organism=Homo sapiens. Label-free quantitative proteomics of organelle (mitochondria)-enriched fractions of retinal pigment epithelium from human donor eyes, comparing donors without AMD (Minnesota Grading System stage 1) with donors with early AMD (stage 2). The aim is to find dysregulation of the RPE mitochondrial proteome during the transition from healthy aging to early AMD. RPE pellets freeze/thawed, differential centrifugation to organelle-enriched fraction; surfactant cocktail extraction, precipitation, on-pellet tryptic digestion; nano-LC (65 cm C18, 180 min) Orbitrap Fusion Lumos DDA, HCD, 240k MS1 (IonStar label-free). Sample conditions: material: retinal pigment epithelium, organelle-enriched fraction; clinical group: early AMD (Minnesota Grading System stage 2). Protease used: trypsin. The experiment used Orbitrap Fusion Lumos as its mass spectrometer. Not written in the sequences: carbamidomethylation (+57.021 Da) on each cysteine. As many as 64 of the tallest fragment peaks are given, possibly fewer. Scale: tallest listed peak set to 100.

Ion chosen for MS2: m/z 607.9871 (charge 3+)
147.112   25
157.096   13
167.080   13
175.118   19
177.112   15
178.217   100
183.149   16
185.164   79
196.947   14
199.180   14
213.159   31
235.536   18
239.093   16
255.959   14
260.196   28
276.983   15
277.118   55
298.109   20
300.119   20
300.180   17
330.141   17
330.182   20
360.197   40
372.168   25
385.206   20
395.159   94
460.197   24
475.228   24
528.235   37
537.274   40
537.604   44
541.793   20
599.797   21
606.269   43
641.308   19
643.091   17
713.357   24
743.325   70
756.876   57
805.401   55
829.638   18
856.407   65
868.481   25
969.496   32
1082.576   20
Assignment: VLPSDLDLLLHMN[+0.9840]NAR
Certainty: 98%
Modifications: deamidation on N13
Precursor error: -3.3 ppm
Intensity explained: 50%
Protein: Protein THEM6 (THEM6, Q8WUY1)
Ion assignments:
a(2): 185.164
y(6): 743.325
y(7): 856.407
y(13)^2: 756.876
y(14)^2: 805.401
y(14)^3 isotope: 537.604
y(5): 606.269
y(3): 360.197
y(14)^3: 537.274
y(8): 969.496
b(2): 213.159
y(6)^2: 372.168
y(4): 475.228
y(12)^2: 713.357
int(PSD): 300.119
y(9)^2: 541.793
y(9): 1082.576
y(1): 175.118